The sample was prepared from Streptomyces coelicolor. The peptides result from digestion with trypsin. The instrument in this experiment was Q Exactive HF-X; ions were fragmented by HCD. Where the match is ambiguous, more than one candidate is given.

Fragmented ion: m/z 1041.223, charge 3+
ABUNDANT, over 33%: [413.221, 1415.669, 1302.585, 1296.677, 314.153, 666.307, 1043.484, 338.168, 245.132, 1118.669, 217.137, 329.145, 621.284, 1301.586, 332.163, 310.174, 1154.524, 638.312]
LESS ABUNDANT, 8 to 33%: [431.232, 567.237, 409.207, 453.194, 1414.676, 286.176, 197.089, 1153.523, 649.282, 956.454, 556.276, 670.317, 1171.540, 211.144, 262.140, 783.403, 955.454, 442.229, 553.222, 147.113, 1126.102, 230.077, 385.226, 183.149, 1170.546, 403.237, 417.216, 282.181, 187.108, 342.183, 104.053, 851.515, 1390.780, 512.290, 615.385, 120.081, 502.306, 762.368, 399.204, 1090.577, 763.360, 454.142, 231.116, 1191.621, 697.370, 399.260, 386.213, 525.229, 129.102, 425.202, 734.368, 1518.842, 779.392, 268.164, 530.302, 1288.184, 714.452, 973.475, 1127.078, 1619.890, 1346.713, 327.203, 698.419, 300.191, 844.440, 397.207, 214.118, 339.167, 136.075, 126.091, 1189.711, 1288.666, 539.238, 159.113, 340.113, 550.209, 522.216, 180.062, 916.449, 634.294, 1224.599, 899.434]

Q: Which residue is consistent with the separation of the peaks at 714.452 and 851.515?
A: Delta = 137.063; match: histidine (H) (residue mass 137.059).

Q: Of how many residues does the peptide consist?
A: The peptide has 31 residues.

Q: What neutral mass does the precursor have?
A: The value is 3120.647 Da, the product of (m/z − 1.00728) and 3.

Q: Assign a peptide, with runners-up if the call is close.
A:
* MLSVVPLMAGGGLFETGAGGSAPK(ac)HVQQLVK, 99%

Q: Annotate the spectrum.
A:
mz,ion
413.221,b4-H2O
1296.677,y26^2+
314.153,b3-H2O
245.132,b2
1118.669,y9
217.137,a2
332.163,b3
431.232,b4
286.176,internal SVV
147.113,y1
1126.102,y23^2+
403.237,a4
282.181,internal LSV-H2O
342.183,internal PLM
104.053,M immonium
851.515,y7
1390.780,y13
512.290,b5-H2O
615.385,y5
120.081,F immonium
502.306,a5
1090.577,y22^2+
1191.621,y24^2+
399.260,internal LSVV
129.102,y1-H2O
1518.842,y15
268.164,internal SVV-H2O
530.302,b5
1288.184,y26-NH3^2+
714.452,y6
1127.078,b24-H2O^2+
1619.890,y16
300.191,internal LSV
126.091,K(ac)-NH3 immonium
1189.711,y10